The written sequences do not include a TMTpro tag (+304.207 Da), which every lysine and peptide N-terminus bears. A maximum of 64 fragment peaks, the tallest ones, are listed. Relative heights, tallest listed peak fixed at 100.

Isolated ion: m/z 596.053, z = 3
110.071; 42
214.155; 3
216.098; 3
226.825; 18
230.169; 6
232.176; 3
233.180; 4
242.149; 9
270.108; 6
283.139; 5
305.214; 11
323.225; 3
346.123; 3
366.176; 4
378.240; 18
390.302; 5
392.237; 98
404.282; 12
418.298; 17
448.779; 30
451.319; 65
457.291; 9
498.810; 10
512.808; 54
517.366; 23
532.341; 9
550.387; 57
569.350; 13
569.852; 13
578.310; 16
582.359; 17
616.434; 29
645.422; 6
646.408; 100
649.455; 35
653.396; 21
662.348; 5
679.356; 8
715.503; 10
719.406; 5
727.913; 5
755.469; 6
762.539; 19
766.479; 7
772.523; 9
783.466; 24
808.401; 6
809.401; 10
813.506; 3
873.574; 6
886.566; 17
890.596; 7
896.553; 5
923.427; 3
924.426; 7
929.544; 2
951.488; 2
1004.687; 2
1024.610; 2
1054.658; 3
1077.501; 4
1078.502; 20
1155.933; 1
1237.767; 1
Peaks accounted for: y1 = 451.319, y2 = 550.387, y3 = 649.455, y4 = 762.539, y5 = 890.596, b1 = 418.298, b3 = 646.408, b4 = 783.466, b4^2 = 392.237, b5 = 896.553, b5^2 = 448.779, b6 = 1024.610, b6^2 = 512.808, b7^2 = 569.350, y5-NH3 = 873.574, y8-H2O = 1237.767, a1 = 390.302, a4 = 755.469, int. LQ-CO = 214.155, int. LQ = 242.149, int. IDH = 366.176, H immonium = 110.071, intact tag = 305.214, b7^2+i = 569.852
ID: LIDHLQLVVK, probability 50%; else LIDHIQLVVK, probability 50%
These differ only by I and L, which have the same mass.
Neutral mass: 1785.137 Da
Probable co-eluting peptide: VLVVGNPANTNAYIAMK (4+, m/z 596.60): b2 = 517.366, y2 = 582.359, b3 = 616.434, y3 = 653.396, b4 = 715.503, y4 = 766.479, b5 = 772.523, b6 = 886.566, y5 = 929.544, b8 = 1054.658

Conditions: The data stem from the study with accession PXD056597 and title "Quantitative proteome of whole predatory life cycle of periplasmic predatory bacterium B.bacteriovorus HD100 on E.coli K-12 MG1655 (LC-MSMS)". Organism(s): Bdellovibrio bacteriovorus HD100. enzyme=trypsin. What were the spectra measured on? Orbitrap Fusion Lumos.